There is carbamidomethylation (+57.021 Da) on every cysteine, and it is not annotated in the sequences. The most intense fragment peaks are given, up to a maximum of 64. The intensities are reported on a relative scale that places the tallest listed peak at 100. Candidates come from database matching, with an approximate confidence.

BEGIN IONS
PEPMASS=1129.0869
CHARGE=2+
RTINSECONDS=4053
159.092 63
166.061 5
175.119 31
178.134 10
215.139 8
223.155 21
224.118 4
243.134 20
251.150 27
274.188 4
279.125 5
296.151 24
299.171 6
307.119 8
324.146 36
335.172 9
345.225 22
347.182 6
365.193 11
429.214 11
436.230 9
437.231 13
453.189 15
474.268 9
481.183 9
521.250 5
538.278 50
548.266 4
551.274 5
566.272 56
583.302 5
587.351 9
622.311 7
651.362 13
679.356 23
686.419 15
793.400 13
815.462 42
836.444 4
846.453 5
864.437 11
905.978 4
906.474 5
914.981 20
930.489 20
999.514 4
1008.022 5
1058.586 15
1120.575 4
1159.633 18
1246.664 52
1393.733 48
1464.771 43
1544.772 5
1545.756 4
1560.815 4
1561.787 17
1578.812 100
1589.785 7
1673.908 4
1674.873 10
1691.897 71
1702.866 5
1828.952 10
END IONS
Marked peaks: y1 +R (175.12), y2 +V (274.19), y3 +A (345.23), y4 +E (474.27), y5 +I (587.35), y6 +V (686.42), y7 +E (815.46), y8 +D (930.49), y9 +K (1058.59), y10 +T (1159.63), y11 +S (1246.66), y12 +F (1393.73), y13 +A (1464.77), y14 +N (1578.81), y15 +L (1691.90), y15^2+ (846.45), y16 +H (1828.95), y16^2+ (914.98), y17^2+ +W (1008.02), b2 +IE (243.13), b3 +W (429.21), b4 +H (566.27), b5 +L (679.36), b6 +N (793.40), b7 +A (864.44), y14-18 (1560.82), y14-17 (1561.79), y15-17 (1674.87), y16-18^2+ (905.98), y16-17^2+ (906.47), y17-17^2+ (999.51), b4-18 (548.27), a2 (215.14), a4 (538.28), a5 (651.36), a7 (836.44), precursor-17^2+ (1120.58), internal HL-28 (223.16), internal HL (251.15), internal WH-28 (296.15), internal LNA (299.17), internal WH (324.15), internal HLN (365.19), internal HLNA (436.23), internal WHL (437.23), internal EWH (453.19), internal WHLN (551.27), immonium W (159.09)
Interpretation: IEWHLNAFSTKDEVIEAVR
Confidence: 0.99
Modified residues: none
Monoisotopic mass: 2256.1539 Da
Mass error: +2.4 ppm
Explained intensity: 91%
Backbone bonds with an ion: 17 of 18
Observed mass: 2256.159 Da

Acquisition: The specimen is from Homo sapiens. Sample details: clinical group: histologically normal; time: fetal; material: gut; extract: SDS-PAGE gel protein fractionation; method: gel fractionation, LTQ Orbitrap Velos; fraction: 03. Protein digestion was performed with trypsin. Fragmentation used: HCD.